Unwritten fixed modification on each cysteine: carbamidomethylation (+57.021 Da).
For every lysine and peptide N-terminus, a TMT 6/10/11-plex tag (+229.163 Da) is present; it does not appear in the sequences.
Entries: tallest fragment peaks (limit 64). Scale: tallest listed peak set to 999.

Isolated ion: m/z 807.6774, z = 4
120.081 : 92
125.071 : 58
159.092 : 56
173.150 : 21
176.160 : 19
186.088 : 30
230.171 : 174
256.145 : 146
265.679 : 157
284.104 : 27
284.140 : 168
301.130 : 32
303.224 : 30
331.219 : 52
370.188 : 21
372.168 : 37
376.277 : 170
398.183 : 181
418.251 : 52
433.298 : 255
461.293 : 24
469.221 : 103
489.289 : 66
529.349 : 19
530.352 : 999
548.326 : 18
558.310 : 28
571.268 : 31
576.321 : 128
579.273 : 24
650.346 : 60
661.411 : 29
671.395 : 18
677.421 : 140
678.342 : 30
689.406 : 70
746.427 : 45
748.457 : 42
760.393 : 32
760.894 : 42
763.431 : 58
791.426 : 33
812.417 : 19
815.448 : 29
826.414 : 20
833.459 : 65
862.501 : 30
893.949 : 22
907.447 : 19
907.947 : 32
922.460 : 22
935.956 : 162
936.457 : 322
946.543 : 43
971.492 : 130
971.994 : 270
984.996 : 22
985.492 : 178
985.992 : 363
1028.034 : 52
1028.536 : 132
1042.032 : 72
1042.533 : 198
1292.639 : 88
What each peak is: 376.28 y1, 433.30 y2, 530.35 y3, 265.68 y3(2+), 677.42 y4, 748.46 y5, 862.50 y6, 331.22 b1, 418.25 b2, 489.29 b3, 576.32 b4, 689.41 b5, 746.43 b6, 833.46 b7, 946.54 b8, 1292.64 b11, 760.39 b13(2+), 907.45 b15(2+), 935.96 b16(2+), 985.49 b17(2+), 1042.03 b18(2+), 558.31 b4-18, 671.40 b5-18, 815.45 b7-18, 303.22 a1, 461.29 a3, 548.33 a4, 661.41 a5, 186.09 internal-NA, 256.15 internal-PW-28, 284.14 internal-PW, 301.13 internal-WN, 372.17 internal-WNA, 398.18 internal-PWN, 469.22 internal-PWNA, 120.08 imm F, 159.09 imm W, 230.17 cleaved tag, 760.89 b13(2+) 13C, 907.95 b15(2+) 13C, 936.46 b16(2+) 13C, 985.99 b17(2+) 13C
Proposed sequence: TSASIGSLCADARMYGVLPWNAFPGK 99%
Formula: C139[13C]8H229N35[15N]2O40S2
Monoisotopic mass: 3226.6673 Da
Precursor mass error: +4.1 ppm
Matched intensity: 79%
Bond coverage: 20 of 25
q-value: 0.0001
Protein: Myelin proteolipid protein (Plp1, P60202)
Location: 193-218
Organism: Mus musculus
Neutral mass: 3226.680 Da
Stretches of unproven order: C9-D11, A12-R13, M14-Y15, P19-W20

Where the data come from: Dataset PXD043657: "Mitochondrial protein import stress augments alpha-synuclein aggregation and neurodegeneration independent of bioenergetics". Biological source: Mus musculus. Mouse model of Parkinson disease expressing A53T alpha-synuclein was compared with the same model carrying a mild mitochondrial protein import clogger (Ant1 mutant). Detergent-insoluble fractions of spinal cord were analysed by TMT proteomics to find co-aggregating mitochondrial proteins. Sample details: material: spinal cord, Triton X-100 insoluble fraction; extract: 0.5% Triton X-100 insoluble fraction. The enzyme used for digestion was trypsin. Mass spectrometer used: Orbitrap Fusion Lumos.